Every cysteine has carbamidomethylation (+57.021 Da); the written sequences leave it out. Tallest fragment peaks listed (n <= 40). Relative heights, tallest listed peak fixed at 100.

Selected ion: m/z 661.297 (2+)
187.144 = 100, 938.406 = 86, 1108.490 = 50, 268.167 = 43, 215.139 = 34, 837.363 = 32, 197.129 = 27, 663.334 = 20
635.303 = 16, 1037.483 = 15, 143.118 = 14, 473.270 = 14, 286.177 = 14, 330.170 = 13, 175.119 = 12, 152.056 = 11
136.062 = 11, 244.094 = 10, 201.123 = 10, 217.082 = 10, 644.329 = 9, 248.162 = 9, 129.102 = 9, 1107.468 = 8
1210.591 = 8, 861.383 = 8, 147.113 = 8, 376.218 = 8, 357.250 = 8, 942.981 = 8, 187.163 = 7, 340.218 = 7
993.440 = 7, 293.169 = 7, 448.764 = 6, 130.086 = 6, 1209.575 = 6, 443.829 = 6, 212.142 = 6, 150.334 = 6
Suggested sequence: TIDMCNNPQTK [almost certain]
Modifications: only the fixed ones | Theoretical neutral mass: 1320.5802 Da | Explained intensity: 36% | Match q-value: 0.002 | Precursor neutral mass: 1320.579 Da | Order not fixed by the main ion series: T1-I2, C5-N7
Annotation:
129.102 → y1-18
130.086 → y1-17
147.113 → y1
187.144 → a2
197.129 → b2-18
215.139 → b2
248.162 → y2
330.170 → b3
376.218 → y3
473.270 → y4
861.383 → y7
1107.468 → y9

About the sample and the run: Experimental condition: organism: Turritopsis sp; material: cyst; treatment: mechanical injury. The peptides come from proteins digested with trypsin. Spectra were acquired by HCD fragmentation; the instrument was LTQ Orbitrap.